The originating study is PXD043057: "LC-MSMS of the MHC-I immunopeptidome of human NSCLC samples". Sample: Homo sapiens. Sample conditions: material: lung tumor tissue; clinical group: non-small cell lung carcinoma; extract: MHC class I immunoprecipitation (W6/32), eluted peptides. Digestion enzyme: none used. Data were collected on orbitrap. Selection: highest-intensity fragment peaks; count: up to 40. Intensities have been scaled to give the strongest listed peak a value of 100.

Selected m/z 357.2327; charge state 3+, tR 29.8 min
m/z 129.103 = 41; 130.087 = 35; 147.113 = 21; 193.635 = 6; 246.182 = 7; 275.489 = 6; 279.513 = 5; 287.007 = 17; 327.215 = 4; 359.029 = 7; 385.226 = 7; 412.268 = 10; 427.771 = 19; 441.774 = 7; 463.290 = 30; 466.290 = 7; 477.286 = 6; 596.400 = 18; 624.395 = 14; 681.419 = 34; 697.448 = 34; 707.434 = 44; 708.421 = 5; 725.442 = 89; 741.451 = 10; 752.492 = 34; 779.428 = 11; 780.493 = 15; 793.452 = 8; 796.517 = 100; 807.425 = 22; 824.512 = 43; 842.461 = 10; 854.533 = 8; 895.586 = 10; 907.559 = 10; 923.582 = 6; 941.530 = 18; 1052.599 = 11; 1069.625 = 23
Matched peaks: y1-H2O at 129.103, y1-NH3 at 130.087, y1 at 147.113, y2 at 246.182, a5 at 596.400, b5 at 624.395, a6 at 697.448, b6-H2O at 707.434, b6-NH3 at 708.421, b6 at 725.442, a7 at 796.517, b7 at 824.512, a8 at 895.586, b8 at 923.582
Peptide: RRTPITVVK - confident, 99%
PTMs: none; Molecular formula: C47H88N16O12; Theoretical neutral mass: 1068.6768 Da; Mass error: -0.5 ppm; Order not shown by the fragments: R1-I5